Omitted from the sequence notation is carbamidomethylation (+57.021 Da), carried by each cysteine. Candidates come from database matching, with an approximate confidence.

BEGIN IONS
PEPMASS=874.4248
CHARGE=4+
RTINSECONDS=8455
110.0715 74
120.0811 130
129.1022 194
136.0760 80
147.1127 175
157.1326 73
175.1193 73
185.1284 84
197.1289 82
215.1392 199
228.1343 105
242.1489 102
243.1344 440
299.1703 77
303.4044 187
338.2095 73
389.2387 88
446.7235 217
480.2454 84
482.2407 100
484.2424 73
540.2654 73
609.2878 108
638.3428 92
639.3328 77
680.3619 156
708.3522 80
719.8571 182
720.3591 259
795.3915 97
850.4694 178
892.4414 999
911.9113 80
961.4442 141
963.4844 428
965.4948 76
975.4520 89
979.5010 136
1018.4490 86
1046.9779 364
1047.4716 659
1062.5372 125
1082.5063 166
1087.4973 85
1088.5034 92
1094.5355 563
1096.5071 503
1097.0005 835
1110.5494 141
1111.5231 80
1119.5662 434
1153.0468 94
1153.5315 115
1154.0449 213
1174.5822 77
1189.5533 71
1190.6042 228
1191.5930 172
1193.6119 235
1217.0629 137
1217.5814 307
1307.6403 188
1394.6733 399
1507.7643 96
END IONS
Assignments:
imm(H)	110.0715
imm(F)	120.0811
y1-H2O	129.1022
y1	147.1127
int. IA-CO	157.1326
int. IA	185.1284
a2	215.1392
int. AGV	228.1343
int. IAG	242.1489
b2	243.1344
int. AGVA	299.1703
y8++	446.7235
y4	480.2454
y9++	482.2407
int. PSVEA	484.2424
y5	609.2878
y6	708.3522
y7	795.3915
y8	892.4414
b17++	911.9113
b18++	961.4442
y9	963.4844
b19++	1018.4490
b20++	1046.9779
b20++ isotope	1047.4716
y10	1062.5372
b21-H2O++	1087.4973
b21++	1096.5071
b21++ isotope	1097.0005
b10	1110.5494
y11	1119.5662
b22++	1153.0468
y12	1190.6042
b24++	1217.0629
Putative peptide: LESLSAESHRPPGN[+0.9840]CGEVNGVIAGVAPSVEAFDK
Confidence: fairly confident, 85%
Not ruled out: n/a
Mods: deamidation on N14
Chemical formula: C149H236N42O53S
Explained intensity: 62%
Bond coverage: 17 of 33
Taxon: Homo sapiens
Residues the ladder does not order: L1-E2, S3-R10, P11-E17, A31-D33

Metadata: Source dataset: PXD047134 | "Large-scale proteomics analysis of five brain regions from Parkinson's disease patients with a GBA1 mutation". The sample was prepared from Homo sapiens. Sample conditions: material: brain tissue; clinical group: idiopathic Parkinson's disease. Protease: trypsin. Data were collected with HCD fragmentation on Q Exactive HF.